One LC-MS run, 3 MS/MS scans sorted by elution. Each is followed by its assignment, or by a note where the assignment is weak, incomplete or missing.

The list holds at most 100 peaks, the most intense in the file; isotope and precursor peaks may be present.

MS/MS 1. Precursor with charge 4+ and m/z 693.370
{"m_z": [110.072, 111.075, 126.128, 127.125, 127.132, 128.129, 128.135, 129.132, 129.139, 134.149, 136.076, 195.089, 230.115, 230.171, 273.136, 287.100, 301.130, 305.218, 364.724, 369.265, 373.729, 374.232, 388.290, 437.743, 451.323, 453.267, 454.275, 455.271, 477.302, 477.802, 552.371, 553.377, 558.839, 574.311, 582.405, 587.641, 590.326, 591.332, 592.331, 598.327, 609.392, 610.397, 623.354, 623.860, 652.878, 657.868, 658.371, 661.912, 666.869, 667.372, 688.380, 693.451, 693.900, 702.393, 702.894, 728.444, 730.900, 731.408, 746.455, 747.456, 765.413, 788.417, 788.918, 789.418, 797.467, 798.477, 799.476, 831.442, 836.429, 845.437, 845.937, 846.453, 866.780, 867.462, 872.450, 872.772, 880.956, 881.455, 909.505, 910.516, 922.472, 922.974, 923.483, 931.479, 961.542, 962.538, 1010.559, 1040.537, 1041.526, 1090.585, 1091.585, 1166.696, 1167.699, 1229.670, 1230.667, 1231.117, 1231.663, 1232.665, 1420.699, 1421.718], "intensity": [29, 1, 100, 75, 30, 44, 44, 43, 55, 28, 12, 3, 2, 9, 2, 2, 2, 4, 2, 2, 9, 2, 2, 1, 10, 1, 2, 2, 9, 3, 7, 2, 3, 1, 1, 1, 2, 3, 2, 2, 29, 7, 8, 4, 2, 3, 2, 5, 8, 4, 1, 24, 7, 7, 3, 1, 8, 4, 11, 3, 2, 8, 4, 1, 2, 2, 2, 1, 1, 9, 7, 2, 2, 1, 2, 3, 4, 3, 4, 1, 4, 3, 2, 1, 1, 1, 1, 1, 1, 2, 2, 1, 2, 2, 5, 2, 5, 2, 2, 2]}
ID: [+304.2071]-K[+304.2071]TDYESAGDNATYHGTK[+304.2071]
Probability correct: 99%
Alternative assignments: none in contention
Fragment assignments: 451.323 is y1, 552.371 is y2, 609.392 is y3, 746.455 is y4, 373.729 is y4^2+, 909.505 is y5, 1010.559 is y6, 598.327 is y8^2+, 369.265 is b1^2+, 477.302 is b3^2+, 558.839 is b4^2+, 623.354 is b5^2+, 666.869 is b6^2+, 702.393 is b7^2+, 730.900 is b8^2+, 788.417 is b9^2+, 845.437 is b10^2+, 880.956 is b11^2+, 931.479 is b12^2+, 728.444 is y4-18, 364.724 is y4-18^2+, 657.868 is b6-18^2+, 836.429 is b10-18^2+, 872.450 is b11-17^2+, 922.472 is b12-18^2+, 195.089 is internal HG, 273.136 is internal YH-28, 287.100 is internal GDN, 301.130 is internal YH, 110.072 is Imm-H, 136.076 is Imm-Y, 305.218 is intact tag, 126.128 is tag reporter, 127.125 is tag reporter, 127.132 is tag reporter, 128.129 is tag reporter, 128.135 is tag reporter, 129.132 is tag reporter, 129.139 is tag reporter, 134.149 is tag reporter, 111.075 is Imm-H M+1, 374.232 is y4^2+ M+1, 477.802 is b3^2+ M+1, 553.377 is y2 M+1, 610.397 is y3 M+1, 623.860 is b5^2+ M+1, 658.371 is b6-18^2+ M+1, 667.372 is b6^2+ M+1, 702.894 is b7^2+ M+1, 731.408 is b8^2+ M+1, 747.456 is y4 M+1, 788.918 is b9^2+ M+1, 789.418 is b9^2+ M+2, 845.937 is b10^2+ M+1, 881.455 is b11^2+ M+1, 910.516 is y5 M+1, 922.974 is b12-18^2+ M+1, 923.483 is b12-18^2+ M+2

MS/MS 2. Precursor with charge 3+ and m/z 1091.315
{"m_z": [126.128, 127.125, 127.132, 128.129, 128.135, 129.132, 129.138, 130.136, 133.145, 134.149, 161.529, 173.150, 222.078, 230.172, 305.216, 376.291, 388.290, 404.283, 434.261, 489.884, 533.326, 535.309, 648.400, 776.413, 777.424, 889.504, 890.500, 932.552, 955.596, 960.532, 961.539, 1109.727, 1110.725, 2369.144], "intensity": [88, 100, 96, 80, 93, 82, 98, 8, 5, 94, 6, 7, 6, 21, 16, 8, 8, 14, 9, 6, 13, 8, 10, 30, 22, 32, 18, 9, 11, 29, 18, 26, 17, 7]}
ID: [+304.2071]-ETIELTEDGK[+304.2071]PLEVPEK[+304.2071]K[+304.2071]
Probability correct: 60%
Alternative assignments: anything else [40%]
Fragment assignments: 1109.727 is y4, 434.261 is b1, 535.309 is b2, 648.400 is b3, 305.216 is intact tag, 126.128 is tag reporter, 127.125 is tag reporter, 127.132 is tag reporter, 128.129 is tag reporter, 128.135 is tag reporter, 129.132 is tag reporter, 129.138 is tag reporter, 130.136 is tag reporter, 133.145 is tag reporter, 134.149 is tag reporter, 1110.725 is y4 M+1

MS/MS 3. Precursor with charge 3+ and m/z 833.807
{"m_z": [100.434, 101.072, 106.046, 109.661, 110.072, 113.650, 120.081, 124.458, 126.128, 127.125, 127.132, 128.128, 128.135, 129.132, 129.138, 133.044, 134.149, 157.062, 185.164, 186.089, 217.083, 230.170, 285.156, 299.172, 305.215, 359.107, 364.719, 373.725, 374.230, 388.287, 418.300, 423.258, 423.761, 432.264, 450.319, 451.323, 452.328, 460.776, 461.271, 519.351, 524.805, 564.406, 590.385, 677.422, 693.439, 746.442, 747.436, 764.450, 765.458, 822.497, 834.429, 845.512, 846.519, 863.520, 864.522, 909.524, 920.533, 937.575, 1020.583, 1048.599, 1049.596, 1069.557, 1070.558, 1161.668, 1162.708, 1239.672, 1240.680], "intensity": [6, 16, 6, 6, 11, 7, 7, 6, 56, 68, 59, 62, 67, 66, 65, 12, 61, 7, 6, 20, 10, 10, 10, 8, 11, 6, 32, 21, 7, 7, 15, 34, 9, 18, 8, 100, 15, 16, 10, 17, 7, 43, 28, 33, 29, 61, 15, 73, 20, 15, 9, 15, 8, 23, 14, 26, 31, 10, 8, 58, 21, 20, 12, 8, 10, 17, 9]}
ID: [+304.2071]-LTASSVGQIVGLC[+57.0215]SEEIK[+304.2071]
Probability correct: 99%
Alternative assignments: none in contention
Fragment assignments: 451.323 is y1, 564.406 is y2, 693.439 is y3, 822.497 is y4, 909.524 is y5, 1069.557 is y6, 1239.672 is y8, 418.300 is b1, 519.351 is b2, 590.385 is b3, 677.422 is b4, 764.450 is b5, 863.520 is b6, 920.533 is b7, 1048.599 is b8, 1161.668 is b9, 746.442 is b5-18, 845.512 is b6-18, 186.089 is internal GQ, 217.083 is internal SE, 285.156 is internal VGQ, 299.172 is internal GQI, 101.072 is Imm-Q, 133.044 is Imm-C(cam), 305.215 is intact tag, 126.128 is tag reporter, 127.125 is tag reporter, 127.132 is tag reporter, 128.128 is tag reporter, 128.135 is tag reporter, 129.132 is tag reporter, 129.138 is tag reporter, 134.149 is tag reporter, 452.328 is y1 M+1, 765.458 is b5 M+1, 846.519 is b6-18 M+1, 864.522 is b6 M+1, 1049.596 is b8 M+1, 1070.558 is y6 M+1, 1240.680 is y8 M+1

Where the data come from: Sample from Mus musculus. Sample details: material: medial prefrontal cortex. The digest was prepared with trypsin. Tandem mass spectra were obtained on Orbitrap Fusion Lumos.